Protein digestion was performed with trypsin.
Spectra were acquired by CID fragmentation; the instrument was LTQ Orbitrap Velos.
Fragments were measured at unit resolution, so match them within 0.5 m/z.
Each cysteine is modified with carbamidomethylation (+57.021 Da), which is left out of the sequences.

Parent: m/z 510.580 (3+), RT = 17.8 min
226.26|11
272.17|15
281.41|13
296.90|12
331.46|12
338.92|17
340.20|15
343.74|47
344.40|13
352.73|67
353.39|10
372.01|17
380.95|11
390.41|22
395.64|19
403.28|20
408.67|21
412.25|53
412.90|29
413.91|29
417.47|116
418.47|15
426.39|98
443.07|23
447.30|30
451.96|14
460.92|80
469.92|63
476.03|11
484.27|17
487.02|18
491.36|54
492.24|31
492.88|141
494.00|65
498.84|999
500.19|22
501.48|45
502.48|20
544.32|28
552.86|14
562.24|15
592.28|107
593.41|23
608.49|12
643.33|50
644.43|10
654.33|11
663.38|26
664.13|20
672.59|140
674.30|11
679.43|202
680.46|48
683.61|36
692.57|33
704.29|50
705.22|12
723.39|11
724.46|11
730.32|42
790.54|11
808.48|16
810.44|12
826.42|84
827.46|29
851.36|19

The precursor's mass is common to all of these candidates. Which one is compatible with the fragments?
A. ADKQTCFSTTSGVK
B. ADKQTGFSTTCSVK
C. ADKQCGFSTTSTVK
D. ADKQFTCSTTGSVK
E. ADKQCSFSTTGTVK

Option A: ADKQTCFSTTSGVK. b and y ions that find a matching peak: 21 for A, 10 for B, 9 for C, 15 for D and 7 for E.

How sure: confident, 99%
Explained peaks:
352.73 → b6++
413.91 → y8++
417.47 → b7-H2O++
426.39 → b7++
460.92 → b8-H2O++
469.92 → b8++
491.36 → y5
592.28 → y6
593.41 → y6 isotope
672.59 → y12++
679.43 → y7
680.46 → y7 isotope
704.29 → b6
705.22 → b6 isotope
826.42 → y8
827.46 → y8 isotope